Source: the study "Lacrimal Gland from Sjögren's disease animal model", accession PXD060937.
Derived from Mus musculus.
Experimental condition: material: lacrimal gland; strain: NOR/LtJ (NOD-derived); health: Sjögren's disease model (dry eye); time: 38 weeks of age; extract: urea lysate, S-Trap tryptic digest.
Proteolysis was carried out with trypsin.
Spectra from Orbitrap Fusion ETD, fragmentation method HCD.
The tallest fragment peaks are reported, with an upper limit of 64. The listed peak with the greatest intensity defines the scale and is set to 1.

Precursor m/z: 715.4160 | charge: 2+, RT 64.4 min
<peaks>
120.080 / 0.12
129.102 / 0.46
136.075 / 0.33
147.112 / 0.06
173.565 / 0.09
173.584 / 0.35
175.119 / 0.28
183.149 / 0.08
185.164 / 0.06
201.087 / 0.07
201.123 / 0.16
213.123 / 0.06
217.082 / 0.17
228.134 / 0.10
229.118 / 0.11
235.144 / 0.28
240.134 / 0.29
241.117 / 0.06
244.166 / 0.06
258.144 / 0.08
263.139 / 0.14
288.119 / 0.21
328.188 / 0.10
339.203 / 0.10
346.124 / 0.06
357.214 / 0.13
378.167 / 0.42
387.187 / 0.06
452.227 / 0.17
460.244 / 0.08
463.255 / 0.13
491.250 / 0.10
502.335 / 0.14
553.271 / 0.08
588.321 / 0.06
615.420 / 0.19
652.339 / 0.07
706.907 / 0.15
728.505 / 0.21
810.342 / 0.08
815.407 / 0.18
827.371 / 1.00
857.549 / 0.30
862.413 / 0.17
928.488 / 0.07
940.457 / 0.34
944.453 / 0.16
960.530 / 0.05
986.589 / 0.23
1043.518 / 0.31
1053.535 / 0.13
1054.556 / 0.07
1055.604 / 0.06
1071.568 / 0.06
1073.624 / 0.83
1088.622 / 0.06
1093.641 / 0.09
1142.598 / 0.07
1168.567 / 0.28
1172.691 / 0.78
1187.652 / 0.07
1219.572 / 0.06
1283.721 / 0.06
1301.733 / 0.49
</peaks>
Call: KEVSEEILTILR
Certainty: almost certain, 99%
Mods: none
Bond coverage: 9 of 11
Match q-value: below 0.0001
Neutral mass: 1428.817 Da
Order not shown by the fragments: T9-L11
Fragment matches:
- 175.12: y1
- 240.13: b2-18
- 241.12: b2-17
- 258.14: b2
- 339.20: b3-18
- 346.12: int. SEE
- 357.21: b3
- 502.34: y4
- 615.42: y5
- 706.91: prec-17(2+)
- 728.51: y6
- 857.55: y7
- 986.59: y8
- 1055.60: y9-18
- 1073.62: y9
- 1172.69: y10
- 1283.72: y11-18
- 1301.73: y11
Apparently also in the isolation window: SEAVVEYVFSGSR, 2+, precursor 715.35. Ions: b2 217.08, b3 288.12, b4 387.19, y5 553.27, y6 652.34, y7 815.41, y8 944.45, y9 1043.52